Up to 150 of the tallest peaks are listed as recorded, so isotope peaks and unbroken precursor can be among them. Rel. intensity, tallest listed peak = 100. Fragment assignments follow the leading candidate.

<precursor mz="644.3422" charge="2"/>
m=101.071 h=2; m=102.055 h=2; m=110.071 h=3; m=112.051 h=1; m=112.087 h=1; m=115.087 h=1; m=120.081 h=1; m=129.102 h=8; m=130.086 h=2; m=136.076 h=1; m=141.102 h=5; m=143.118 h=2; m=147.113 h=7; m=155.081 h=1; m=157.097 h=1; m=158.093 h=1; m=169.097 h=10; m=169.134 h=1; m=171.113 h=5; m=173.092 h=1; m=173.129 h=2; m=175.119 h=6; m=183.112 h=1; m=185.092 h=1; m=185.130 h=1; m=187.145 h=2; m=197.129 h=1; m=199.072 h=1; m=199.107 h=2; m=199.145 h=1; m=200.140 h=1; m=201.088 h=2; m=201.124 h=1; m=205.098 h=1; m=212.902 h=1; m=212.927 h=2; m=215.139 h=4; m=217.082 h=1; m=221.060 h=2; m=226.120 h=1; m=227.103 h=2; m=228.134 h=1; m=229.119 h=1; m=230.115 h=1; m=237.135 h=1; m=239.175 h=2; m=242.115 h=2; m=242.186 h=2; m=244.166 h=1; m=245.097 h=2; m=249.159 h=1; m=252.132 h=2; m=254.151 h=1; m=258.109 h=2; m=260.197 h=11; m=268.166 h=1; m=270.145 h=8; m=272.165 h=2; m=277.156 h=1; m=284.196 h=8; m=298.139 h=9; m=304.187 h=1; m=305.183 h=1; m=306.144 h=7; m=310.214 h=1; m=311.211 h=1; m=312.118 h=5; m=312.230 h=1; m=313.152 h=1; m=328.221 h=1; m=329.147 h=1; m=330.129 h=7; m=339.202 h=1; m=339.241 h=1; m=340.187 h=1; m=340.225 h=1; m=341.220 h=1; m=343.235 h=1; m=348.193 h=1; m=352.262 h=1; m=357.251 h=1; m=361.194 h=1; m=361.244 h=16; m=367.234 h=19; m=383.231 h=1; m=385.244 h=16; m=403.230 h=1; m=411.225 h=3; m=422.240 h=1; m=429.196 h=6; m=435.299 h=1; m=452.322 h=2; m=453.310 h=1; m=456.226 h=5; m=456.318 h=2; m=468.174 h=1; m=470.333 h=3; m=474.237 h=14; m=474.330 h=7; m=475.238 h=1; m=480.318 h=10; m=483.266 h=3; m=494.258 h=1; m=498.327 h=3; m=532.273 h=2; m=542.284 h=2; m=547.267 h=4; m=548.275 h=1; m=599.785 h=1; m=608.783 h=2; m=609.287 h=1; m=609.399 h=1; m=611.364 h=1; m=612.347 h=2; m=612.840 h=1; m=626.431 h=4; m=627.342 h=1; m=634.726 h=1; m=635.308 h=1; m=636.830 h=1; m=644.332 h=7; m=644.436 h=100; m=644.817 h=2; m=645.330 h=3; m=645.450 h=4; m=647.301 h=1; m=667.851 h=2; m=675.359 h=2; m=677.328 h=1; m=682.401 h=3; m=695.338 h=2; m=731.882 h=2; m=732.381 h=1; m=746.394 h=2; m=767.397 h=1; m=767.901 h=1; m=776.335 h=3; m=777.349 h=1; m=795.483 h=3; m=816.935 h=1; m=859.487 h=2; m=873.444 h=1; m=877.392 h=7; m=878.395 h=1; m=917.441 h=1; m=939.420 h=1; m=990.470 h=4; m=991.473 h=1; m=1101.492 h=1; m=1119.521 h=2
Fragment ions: 101.07 = immonium Q, 102.06 = immonium E, 112.09 = immonium R-17, 158.09 = y1-17, 173.09 = a2, 175.12 = y1, 201.09 = b2, 312.12 = b3-18, 330.13 = b3, 411.23 = b8-17^2, 429.20 = b4, 483.27 = y4-64, 542.28 = b5, 547.27 = y4, 611.36 = y5-64, 675.36 = y5, 682.40 = y6-64, 746.39 = y6, 795.48 = y7-64, 859.49 = y7
Candidate peptides: {"[Acetyl]-ASEVLAKPQM[Oxidation]R": "highly likely, 90%"}
PTMs: acetylation on the N-terminus and oxidation on M10
Calculated monoisotopic mass: 1286.6653 Da
Mass error: +3.6 ppm

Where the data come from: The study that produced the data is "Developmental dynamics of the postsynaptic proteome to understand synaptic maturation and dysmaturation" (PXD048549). The study's record names Callithrix jacchus and Mus musculus. The sample was digested using trypsin. The instrument was Q Exactive HF-X, and the fragmentation method was HCD.